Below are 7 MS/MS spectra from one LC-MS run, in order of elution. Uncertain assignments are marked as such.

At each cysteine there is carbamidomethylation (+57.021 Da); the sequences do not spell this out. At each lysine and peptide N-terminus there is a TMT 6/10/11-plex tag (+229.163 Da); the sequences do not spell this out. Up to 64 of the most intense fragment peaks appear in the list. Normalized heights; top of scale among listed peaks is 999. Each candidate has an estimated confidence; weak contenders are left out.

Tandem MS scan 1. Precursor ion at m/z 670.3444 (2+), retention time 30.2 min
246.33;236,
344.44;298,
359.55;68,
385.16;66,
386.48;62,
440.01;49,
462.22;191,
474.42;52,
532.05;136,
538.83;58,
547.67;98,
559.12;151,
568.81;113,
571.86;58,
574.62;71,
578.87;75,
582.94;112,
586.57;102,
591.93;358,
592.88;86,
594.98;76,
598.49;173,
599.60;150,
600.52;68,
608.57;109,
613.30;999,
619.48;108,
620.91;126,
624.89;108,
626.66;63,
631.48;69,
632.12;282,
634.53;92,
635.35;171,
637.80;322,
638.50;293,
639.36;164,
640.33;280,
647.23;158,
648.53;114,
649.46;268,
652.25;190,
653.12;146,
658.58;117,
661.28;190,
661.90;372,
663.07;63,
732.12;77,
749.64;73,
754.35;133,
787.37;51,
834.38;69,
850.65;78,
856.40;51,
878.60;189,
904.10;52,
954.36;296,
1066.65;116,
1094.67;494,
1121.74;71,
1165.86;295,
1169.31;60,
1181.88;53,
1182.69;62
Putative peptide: RAEYESEAR (prob. 0.40) or none of these (prob. 0.60)
Peaks accounted for:
1094.67	b7
954.36	y8
1165.86	b8
246.33	y2
462.22	y4
661.28	p-H2O++
878.60	b5
754.35	y6
586.57	b3
850.65	a5
749.64	b4
386.48	b1

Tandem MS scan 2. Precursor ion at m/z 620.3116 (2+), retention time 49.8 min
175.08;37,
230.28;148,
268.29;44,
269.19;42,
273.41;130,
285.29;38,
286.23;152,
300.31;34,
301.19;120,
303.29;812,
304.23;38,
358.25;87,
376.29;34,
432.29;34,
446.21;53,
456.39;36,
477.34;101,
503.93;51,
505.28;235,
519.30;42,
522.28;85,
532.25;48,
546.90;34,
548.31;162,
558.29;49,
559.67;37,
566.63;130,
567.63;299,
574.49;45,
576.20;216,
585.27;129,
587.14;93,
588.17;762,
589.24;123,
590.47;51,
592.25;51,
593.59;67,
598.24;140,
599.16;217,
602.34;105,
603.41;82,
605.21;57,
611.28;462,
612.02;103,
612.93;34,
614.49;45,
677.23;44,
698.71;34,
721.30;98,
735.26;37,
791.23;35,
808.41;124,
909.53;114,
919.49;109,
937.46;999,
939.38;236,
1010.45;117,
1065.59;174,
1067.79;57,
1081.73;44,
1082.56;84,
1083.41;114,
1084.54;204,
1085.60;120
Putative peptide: AGFDTSEQR (prob. 0.95)
Peaks accounted for:
937.46	b7
303.29	y2
611.28	p-H2O++
939.38	y8
505.28	b3
1065.59	b8
286.23	y2-NH3
808.41	b6
301.19	b1
919.49	b7-H2O
602.34	b4-H2O or y5-H2O
477.34	a3
721.30	b5
358.25	b2
519.30	y4
175.08	y1
735.26	y6
432.29	y3

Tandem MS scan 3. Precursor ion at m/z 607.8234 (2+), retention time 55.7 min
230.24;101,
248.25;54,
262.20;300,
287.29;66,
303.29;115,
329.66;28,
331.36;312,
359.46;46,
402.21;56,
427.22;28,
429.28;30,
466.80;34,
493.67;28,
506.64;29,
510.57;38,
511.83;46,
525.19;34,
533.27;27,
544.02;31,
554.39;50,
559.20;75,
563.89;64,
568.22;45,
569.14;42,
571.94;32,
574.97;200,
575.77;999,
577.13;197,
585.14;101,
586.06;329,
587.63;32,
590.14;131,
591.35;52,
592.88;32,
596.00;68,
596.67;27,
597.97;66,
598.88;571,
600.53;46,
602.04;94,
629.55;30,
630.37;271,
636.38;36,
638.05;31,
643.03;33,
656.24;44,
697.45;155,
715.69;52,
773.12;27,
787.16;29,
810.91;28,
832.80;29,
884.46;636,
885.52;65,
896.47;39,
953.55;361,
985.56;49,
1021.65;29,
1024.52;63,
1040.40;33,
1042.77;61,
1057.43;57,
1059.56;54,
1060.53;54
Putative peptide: TPMAPPESR (prob. 0.80) or none of these (prob. 0.20)
Peaks accounted for:
884.46	y8
598.88	p-H2O++
953.55	b7
331.36	b1
262.20	y2
630.37	b4
303.29	a1
585.14	y5
885.52	y8 isotope

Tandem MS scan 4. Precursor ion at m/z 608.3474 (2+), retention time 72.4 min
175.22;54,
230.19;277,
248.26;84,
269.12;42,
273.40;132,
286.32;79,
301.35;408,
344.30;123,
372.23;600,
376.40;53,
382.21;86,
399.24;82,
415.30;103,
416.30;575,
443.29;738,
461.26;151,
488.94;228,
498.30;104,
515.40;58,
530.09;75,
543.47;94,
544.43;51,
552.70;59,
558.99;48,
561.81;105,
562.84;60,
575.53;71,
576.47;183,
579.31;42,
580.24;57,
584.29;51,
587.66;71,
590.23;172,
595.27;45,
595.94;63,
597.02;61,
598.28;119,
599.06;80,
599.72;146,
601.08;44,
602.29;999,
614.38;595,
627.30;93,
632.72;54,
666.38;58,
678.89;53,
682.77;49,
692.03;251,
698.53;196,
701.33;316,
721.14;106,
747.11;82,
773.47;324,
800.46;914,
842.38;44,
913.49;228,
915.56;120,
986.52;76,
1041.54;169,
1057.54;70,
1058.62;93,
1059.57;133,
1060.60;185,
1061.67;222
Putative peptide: ADADVVLQR (prob. 0.90)
Peaks accounted for:
602.29	b4
800.46	y7
614.38	y5
416.30	y3
301.35	b1
701.33	b5
913.49	b7
1041.54	b8
915.56	y8
498.30	y4-NH3
399.24	y3-NH3 or b2-NH3
515.40	y4
175.22	y1
584.29	b4-H2O

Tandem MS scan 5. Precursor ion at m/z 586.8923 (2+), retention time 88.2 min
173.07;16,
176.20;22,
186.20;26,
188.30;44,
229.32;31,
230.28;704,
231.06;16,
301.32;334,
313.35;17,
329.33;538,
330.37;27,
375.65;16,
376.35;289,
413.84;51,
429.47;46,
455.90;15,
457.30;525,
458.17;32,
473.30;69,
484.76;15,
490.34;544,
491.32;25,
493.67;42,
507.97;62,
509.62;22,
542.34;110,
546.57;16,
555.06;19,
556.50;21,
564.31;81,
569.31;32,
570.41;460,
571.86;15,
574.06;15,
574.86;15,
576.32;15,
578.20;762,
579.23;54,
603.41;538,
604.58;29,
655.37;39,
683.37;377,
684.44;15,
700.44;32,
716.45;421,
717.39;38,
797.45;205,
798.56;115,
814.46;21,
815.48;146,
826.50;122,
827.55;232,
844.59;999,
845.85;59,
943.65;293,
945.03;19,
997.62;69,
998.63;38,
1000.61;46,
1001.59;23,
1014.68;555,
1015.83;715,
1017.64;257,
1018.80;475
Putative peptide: VQLGVAK (prob. 0.60) or none of these (prob. 0.40)
Peaks accounted for:
844.59	y6
578.20	p-H2O++
329.33	b1
603.41	y4
457.30	b2
570.41	b3
716.45	y5
301.32	a1
376.35	y1
827.55	y6-NH3
797.45	b6
826.50	y6-H2O
798.56	b6 isotope
542.34	a3
717.39	y5 isotope
458.17	b2 isotope
604.58	y4 isotope

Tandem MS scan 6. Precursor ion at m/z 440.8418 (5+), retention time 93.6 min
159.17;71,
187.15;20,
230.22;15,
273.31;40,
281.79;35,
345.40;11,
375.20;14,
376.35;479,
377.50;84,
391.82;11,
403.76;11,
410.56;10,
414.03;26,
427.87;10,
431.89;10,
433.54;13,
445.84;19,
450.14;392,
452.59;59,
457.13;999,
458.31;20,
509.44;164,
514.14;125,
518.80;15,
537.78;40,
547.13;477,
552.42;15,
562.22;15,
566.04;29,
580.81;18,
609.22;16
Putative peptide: DWNHIQHHLDLWK (prob. 0.50) or none of these (prob. 0.50)
Peaks accounted for:
376.35	y1
547.13	b11+++
509.44	b10+++
377.50	y1 isotope
159.17	immonium W
452.59	y5++
281.79	y2++

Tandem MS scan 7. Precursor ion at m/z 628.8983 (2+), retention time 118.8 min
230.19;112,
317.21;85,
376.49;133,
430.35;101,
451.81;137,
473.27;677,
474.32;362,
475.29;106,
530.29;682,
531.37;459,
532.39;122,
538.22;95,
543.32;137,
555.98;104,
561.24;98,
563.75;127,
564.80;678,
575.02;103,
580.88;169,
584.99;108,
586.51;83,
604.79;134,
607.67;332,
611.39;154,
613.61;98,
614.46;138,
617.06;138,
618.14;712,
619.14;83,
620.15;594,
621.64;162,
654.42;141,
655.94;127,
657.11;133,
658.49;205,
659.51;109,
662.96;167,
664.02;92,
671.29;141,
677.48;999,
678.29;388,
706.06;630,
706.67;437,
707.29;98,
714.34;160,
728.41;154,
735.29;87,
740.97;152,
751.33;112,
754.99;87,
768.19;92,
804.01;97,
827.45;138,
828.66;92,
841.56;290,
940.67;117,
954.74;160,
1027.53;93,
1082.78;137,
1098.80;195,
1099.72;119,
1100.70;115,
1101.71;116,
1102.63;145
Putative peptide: SLLQGLLQR (prob. 0.90)
Peaks accounted for:
620.15	p-H2O++
841.56	b6
954.74	b7
714.34	y6
728.41	b5
671.29	b4
654.42	b4-NH3
827.45	y7
543.32	b3
1082.78	b8
940.67	y8
430.35	b2
317.21	b1
586.51	y5

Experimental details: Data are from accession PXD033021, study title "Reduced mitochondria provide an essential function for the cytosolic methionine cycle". Sample species: Paratrimastix pyriformis. Recorded for this sample: material: cells; tmt channels: differential centrifugation subcellular fractions (LOPIT). The digest was prepared with trypsin. Instrument used: Orbitrap Fusion. Fragmentation used: CID. Fragment m/z values are accurate only to about 0.5.